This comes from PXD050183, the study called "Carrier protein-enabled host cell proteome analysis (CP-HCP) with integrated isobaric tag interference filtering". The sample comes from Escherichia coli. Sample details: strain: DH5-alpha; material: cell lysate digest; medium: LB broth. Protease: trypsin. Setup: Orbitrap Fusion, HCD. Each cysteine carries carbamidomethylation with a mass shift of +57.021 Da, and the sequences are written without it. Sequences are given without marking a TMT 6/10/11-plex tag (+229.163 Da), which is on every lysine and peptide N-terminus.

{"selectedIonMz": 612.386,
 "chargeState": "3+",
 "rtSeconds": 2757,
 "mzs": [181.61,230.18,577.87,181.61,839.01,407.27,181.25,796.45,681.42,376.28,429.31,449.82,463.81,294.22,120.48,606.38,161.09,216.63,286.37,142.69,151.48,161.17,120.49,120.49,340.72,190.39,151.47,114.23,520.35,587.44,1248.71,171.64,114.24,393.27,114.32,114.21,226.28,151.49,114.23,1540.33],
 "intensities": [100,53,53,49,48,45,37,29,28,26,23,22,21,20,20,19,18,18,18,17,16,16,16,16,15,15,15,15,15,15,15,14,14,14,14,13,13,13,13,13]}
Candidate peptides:
* KPEILDGFTK	0.99
Chemical formula: C77[13C]12H146N15[15N]3O22; Bonds covered: 7 of 9; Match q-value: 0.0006; Protein match: Oligoribonuclease (orn, Q8XDP0); Position in protein: 145-154; Protein's organism: Escherichia coli; Order taken from the database: P2-E3, F8-T9
Peak identities: b1++ (294.22); y1 (376.28); b3++ (407.27); b4++ (463.81); b5++ (520.35); b6++ (577.87); b1 (587.44); b7++ (606.38); y4 (681.42); y5 (796.45); y9 (1248.71)